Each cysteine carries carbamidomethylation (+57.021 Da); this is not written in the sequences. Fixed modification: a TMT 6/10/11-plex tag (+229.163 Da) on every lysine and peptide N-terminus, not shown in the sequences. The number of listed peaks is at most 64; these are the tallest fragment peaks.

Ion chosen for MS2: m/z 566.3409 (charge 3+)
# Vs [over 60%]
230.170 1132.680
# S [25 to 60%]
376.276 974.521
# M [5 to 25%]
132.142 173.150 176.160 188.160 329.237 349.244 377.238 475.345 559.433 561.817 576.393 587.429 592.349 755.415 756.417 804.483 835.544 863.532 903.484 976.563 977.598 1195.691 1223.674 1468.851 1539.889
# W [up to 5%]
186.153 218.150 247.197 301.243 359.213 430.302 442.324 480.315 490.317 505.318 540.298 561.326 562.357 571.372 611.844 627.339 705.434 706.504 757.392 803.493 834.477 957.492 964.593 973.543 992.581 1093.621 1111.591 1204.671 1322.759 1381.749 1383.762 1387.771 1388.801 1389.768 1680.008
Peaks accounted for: y1 = 376.28; y2 = 475.35; y3 = 576.39; y4 = 705.43; y5 = 834.48; b1 = 587.43; b3 = 863.53; b4 = 992.58; b6^2+ = 611.84; b6-H2O = 1204.67; a1 = 559.43; a2 = 706.50; a3 = 835.54; a4 = 964.59; whole tag = 230.17
Putative IDs:
1) KFEEETVK (99%)
Mods: only the fixed ones
Chemical formula: C69[13C]12H132N13[15N]3O22
Calculated mass: 1696.0016 Da
Error: -0.4 ppm
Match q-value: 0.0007
Protein match: Eukaryotic translation initiation factor 5B (EIF5B, O60841)
Location: 275-282
Taxon: Homo sapiens
Neutral mass: 1696.001 Da

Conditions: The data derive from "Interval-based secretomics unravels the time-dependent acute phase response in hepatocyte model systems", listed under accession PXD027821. Taxonomy: Homo sapiens. Sample conditions: material: secretome (cell culture supernatant). Proteolytic enzyme: trypsin. Tandem mass spectra were obtained on Q Exactive.